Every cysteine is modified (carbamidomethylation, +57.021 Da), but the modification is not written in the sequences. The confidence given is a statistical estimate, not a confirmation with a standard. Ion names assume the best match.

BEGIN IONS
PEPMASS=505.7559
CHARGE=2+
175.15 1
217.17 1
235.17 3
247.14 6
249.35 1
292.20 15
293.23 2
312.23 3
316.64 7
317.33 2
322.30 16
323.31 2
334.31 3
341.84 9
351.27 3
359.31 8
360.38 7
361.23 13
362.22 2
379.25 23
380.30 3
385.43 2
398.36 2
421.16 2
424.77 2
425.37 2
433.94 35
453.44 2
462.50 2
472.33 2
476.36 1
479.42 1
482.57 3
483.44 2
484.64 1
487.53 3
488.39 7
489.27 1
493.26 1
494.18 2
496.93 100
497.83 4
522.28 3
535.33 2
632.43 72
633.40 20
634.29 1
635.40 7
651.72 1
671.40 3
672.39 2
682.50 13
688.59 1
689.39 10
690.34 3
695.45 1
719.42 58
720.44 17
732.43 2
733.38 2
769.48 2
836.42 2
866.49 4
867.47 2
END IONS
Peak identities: 322.30 y2+; 632.43 y5+; 719.42 y6+; 866.49 y7+; 433.94 y7++; 462.50 y8++; 292.20 b3+; 379.25 b4+; 689.39 b7+; 836.42 b8+; 361.23 b4-H2O+; 671.40 b7-H2O+; 496.93 parent-H2O++; 362.22 b4-H2O+ isotope; 380.30 b4+ isotope; 633.40 y5+ isotope; 690.34 b7+ isotope; 720.44 y6+ isotope; 867.47 y7+ isotope
Candidate: SGFSPNVFR - 0.99
Calculated monoisotopic mass: 1009.4981 Da
Precursor error: -0.9 ppm
Backbone bonds with an ion: 6 of 8
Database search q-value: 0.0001
Source protein: Carboxymuconolactone decarboxylase-like domain-containing protein (A0A8W8ITX1)
Species: Magallana gigas
Order not shown by the fragments: P5-V7

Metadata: Organism: Magallana gigas. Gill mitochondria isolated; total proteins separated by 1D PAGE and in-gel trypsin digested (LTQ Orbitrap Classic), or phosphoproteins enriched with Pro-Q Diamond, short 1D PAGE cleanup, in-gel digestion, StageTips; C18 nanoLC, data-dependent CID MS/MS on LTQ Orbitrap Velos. Experimental condition: material: gill mitochondria; extract: phosphoprotein-enriched mitochondrial proteins. The digestion used trypsin. Expect fragment mass errors of up to 0.5 m/z.